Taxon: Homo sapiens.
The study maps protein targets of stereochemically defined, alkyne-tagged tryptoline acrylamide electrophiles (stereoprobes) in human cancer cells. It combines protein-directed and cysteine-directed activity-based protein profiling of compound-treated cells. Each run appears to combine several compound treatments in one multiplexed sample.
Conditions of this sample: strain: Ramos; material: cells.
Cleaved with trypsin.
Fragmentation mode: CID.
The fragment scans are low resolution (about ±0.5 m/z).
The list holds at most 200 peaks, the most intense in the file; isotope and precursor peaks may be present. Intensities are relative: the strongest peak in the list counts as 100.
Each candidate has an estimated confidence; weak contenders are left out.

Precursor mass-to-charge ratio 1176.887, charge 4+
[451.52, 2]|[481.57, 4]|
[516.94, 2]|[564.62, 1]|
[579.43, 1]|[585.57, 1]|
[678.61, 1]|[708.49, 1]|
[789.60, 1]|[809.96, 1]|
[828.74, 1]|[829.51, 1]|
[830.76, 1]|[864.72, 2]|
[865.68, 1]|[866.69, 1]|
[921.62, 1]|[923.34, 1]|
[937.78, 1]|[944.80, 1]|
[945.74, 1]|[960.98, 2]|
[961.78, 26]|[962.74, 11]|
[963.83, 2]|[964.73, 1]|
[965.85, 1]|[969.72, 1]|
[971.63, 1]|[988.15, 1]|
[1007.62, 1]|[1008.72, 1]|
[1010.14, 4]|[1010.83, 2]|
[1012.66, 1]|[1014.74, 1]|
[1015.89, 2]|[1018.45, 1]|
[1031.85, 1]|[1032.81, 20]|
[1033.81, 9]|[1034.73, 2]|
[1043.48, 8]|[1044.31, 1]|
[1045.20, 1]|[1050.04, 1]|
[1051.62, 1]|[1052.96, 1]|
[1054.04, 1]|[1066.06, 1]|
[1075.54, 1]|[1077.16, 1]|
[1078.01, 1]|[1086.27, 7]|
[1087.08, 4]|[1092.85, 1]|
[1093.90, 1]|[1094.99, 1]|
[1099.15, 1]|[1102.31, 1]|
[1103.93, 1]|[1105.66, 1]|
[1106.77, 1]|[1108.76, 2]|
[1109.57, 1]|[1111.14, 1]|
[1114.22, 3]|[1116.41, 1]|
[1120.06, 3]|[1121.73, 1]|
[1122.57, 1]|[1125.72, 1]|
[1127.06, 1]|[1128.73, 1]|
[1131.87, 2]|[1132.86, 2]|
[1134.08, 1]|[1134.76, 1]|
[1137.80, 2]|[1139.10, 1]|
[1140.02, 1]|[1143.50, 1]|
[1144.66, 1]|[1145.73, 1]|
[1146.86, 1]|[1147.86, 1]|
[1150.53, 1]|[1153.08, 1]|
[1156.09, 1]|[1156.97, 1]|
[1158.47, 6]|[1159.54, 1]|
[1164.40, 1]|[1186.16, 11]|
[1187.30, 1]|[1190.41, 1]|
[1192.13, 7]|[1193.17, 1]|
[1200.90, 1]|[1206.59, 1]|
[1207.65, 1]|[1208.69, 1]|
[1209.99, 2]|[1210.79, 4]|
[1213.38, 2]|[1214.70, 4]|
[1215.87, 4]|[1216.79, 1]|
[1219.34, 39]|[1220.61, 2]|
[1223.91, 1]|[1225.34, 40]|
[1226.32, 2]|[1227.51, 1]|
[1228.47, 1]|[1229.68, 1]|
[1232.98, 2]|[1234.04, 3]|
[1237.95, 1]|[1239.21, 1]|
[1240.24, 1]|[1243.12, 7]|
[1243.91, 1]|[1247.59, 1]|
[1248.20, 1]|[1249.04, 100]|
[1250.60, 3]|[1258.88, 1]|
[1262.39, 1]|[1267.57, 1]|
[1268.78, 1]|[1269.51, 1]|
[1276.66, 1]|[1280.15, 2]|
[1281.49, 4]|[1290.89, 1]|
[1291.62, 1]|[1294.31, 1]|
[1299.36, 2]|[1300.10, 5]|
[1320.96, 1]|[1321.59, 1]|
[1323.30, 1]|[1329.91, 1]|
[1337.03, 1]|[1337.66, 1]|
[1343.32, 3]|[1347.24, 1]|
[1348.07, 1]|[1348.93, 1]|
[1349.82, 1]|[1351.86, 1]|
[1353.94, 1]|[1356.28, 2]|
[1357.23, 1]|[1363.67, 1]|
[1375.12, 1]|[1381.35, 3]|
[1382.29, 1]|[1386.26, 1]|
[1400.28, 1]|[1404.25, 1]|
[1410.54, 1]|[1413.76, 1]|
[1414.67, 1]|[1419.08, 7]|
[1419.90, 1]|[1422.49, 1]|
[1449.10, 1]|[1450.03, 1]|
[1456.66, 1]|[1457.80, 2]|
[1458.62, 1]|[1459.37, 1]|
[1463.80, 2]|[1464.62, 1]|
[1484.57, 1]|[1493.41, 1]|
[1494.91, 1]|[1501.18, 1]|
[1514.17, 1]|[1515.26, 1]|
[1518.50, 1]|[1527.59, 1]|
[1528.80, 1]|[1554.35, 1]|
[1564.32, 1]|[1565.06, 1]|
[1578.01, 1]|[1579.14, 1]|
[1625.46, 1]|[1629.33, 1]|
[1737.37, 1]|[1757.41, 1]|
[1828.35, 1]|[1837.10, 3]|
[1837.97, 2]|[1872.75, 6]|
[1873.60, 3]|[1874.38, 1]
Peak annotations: 451.52 -> y1, 961.78 -> y6, 481.57 -> y6^2, 1032.81 -> y7, 516.94 -> y7^2, 1131.87 -> y8, 1232.98 -> y9, 1300.10 -> b18^2, 1356.28 -> b19^2, 1837.10 -> b28^2, 1225.34 -> b28^3, 1249.04 -> b29^3, 1381.35 -> b33^3, 1419.08 -> b34^3, 1215.87 -> y9-NH3, 1186.16 -> b27-H2O^3, 1219.34 -> b28-H2O^3, 1033.81 -> y7 isotope, 1132.86 -> y8 isotope, 1216.79 -> y9-NH3 isotope
Suggested sequence: (+304.21)-GQQ(+0.98)LVMMPNK(+304.21)HNVEVLGILSDDVETDTVAPGENLK(+304.21)
Certainty: 0.30
Not ruled out: (+304.21)-GQ(+0.98)QLVMMPNK(+304.21)HNVEVLGILSDDVETDTVAPGENLK(+304.21) [0.30]; (+304.21)-GQQLVMMPNK(+304.21)HNVEVLGILSDDVETDTVAPGENLK(+304.21) isolated at M+1 [0.20]; (+304.21)-GQQLVMMPN(+0.98)K(+304.21)HNVEVLGILSDDVETDTVAPGENLK(+304.21) [0.10]
Source protein: Eukaryotic peptide chain release factor GTP-binding subunit ERF3A (GSPT1, P15170)
Residues: 329-363
Species: Homo sapiens